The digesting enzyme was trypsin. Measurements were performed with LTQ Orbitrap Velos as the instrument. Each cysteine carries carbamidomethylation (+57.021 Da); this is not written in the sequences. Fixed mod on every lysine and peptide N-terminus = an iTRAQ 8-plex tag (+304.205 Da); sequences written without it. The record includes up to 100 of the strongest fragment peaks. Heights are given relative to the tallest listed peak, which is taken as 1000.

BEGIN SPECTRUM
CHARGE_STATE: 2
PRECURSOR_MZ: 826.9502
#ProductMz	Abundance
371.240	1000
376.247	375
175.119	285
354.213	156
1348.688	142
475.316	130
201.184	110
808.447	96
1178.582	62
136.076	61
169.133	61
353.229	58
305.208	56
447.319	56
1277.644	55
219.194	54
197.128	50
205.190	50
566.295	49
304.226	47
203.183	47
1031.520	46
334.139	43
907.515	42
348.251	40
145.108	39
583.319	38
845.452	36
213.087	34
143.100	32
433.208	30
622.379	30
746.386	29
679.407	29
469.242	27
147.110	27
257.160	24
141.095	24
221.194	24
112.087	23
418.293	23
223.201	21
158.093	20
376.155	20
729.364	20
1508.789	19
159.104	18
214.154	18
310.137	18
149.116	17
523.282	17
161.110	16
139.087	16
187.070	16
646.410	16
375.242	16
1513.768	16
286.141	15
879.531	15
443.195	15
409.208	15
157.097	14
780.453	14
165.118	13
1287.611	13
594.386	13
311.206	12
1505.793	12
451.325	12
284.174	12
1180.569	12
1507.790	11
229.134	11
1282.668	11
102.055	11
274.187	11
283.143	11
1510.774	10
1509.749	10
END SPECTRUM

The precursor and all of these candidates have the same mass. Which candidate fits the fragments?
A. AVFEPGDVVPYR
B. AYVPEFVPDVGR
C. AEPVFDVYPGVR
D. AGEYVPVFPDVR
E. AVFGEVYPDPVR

The answer is AVFGEVYPDPVR, option E. Matches (b and y ions) = 7 for A, 3 for B, 4 for C, 4 for D and 16 for E.

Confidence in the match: 99%
Peaks accounted for: {"y3": 371.240, "b1": 376.247, "y1": 175.119, "y3-NH3": 354.213, "b2": 475.316, "b5": 808.447, "y10": 1178.582, "imm Y": 136.076, "PV-CO internal": 169.133, "y3-H2O": 353.229, "a2": 447.319, "y11": 1277.644, "PV internal": 197.128, "y5-NH3": 566.295, "y9": 1031.520, "FGE internal": 334.139, "b6": 907.515, "a1": 348.251, "y5": 583.319, "y7": 845.452, "PD internal": 213.087, "VFGE internal": 433.208, "b3": 622.379, "y6": 746.386, "b4": 679.407, "y4-NH3": 469.242, "y2-NH3": 257.160, "imm R-NH3": 112.087, "y1-NH3": 158.093, "y6-NH3": 729.364, "PDP internal": 310.137, "GE internal": 187.070, "GEV internal": 286.141, "PDPV internal": 409.208, "a5": 780.453, "a3": 594.386, "b9": 1282.668, "imm E": 102.055, "y2": 274.187}